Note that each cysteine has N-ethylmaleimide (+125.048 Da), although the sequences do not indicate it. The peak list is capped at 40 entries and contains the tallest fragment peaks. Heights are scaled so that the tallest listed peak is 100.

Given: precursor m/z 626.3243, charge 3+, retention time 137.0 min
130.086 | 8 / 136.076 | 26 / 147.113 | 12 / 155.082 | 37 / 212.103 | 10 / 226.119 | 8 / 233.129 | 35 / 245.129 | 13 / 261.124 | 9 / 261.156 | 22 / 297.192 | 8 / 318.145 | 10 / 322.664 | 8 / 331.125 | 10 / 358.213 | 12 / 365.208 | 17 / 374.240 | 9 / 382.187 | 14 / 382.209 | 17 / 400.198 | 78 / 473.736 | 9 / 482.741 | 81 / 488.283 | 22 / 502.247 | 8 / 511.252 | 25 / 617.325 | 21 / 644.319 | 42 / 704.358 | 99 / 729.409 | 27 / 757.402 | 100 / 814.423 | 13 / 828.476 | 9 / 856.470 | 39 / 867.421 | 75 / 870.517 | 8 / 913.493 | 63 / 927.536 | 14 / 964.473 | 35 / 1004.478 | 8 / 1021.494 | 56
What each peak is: 147.113 y1 | 261.156 y2 | 374.240 y3 | 488.283 y4 | 617.325 y5 | 704.358 y6 | 867.421 y7 | 964.473 y8 | 482.741 y8^2+ | 1021.494 y9 | 511.252 y9^2+ | 400.198 b3 | 644.319 b5 | 322.664 b5^2+ | 757.402 b6 | 856.470 b7 | 913.493 b8 | 130.086 y1-NH3 | 473.736 y8-H2O^2+ | 1004.478 y9-NH3 | 502.247 y9-H2O^2+ | 245.129 b2-H2O | 382.187 b3-H2O | 729.409 a6 | 828.476 a7 | 155.082 internal GP | 233.129 internal PY-CO | 261.124 internal PY | 318.145 internal GPY | 331.125 internal SEN | 358.213 internal PFI | 136.076 immonium Y
Potential peptides:
  VYHPFIVGPYSENLNK: 99%
Modifications: none; Molecular formula: C89H129N21O24; Monoisotopic mass: 1875.9519 Da; Precursor error: -0.5 ppm; Intensity explained: 91%; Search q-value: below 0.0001; Taxon: Drosophila melanogaster; Residues whose order the peaks leave open: V1-H3, P4-F5

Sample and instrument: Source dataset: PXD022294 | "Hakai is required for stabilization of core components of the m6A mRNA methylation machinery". The sample is from Drosophila melanogaster. Sample details: strain: S2R+; material: cells; genotype: control knockdown (lacZ dsRNA). Peptides were generated by digestion with trypsin. Spectra from Q Exactive Plus, fragmentation method HCD.